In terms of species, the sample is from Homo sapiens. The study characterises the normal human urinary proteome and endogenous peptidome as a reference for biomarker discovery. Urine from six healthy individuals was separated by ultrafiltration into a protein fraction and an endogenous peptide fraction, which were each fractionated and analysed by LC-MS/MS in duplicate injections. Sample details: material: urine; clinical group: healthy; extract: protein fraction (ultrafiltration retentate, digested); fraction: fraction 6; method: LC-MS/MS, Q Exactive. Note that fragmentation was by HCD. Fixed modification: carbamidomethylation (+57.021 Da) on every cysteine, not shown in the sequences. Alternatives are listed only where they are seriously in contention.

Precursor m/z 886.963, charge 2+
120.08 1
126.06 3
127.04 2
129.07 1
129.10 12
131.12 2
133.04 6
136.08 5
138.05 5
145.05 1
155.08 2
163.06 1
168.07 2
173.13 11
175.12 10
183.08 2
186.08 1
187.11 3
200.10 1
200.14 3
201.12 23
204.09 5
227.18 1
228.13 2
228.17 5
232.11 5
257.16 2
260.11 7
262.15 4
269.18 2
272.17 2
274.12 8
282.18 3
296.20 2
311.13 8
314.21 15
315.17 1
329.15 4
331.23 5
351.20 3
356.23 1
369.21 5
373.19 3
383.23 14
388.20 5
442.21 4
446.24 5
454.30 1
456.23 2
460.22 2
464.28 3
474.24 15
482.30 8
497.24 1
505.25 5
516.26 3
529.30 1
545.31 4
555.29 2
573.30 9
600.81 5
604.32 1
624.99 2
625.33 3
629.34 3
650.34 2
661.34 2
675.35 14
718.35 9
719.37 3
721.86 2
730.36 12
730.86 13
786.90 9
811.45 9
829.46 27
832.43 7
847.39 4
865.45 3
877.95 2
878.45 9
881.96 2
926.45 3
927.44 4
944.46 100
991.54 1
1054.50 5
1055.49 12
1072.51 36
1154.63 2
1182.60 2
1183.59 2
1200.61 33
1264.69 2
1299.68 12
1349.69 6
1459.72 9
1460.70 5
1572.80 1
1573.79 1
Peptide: SLLCVKQPEGGVGWSR (secure, 99%)
Modifications: only the fixed ones
Molecular formula: C77H125N23O23S
Calculated monoisotopic mass: 1771.9039 Da
Intensity explained: 71%
From protein: Endosialin (CD248, Q9HCU0)
Protein's organism: Homo sapiens
Residues the ladder does not order: S1-L2, P8-G10, G13-W14
Labelled peaks:
* 133.04 = imm(C(cam))
* 173.13 = a2
* 175.12 = y1
* 201.12 = b2
* 227.18 = int. LL
* 228.17 = int. VK
* 232.11 = int. CV-CO
* 257.16 = int. KQ
* 260.11 = int. CV
* 262.15 = y2
* 274.12 = int. LC
* 296.20 = b3-H2O
* 314.21 = b3
* 356.23 = int. VKQ
* 373.19 = int. LCV
* 388.20 = int. CVK
* 446.24 = a4
* 456.23 = b4-H2O
* 474.24 = b4
* 497.24 = int. PEGGVG
* 505.25 = y4
* 516.26 = int. CVKQ
* 545.31 = a5
* 555.29 = b5-H2O
* 573.30 = b5
* 600.81 = y11^2
* 604.32 = y5
* 650.34 = y12^2
* 661.34 = y6
* 730.36 = y13^2
* 730.86 = y13^2 iso1
* 786.90 = y14^2
* 811.45 = b7-H2O
* 829.46 = b7
* 877.95 = parent-H2O^2
* 878.45 = parent-NH3^2
* 926.45 = y9-H2O
* 927.44 = y9-NH3
* 944.46 = y9
* 1054.50 = y10-H2O
* 1055.49 = y10-NH3
* 1072.51 = y10
* 1182.60 = y11-H2O
* 1183.59 = y11-NH3
* 1200.61 = y11
* 1299.68 = y12
* 1459.72 = y13
* 1572.80 = y14
* 1573.79 = y14 iso1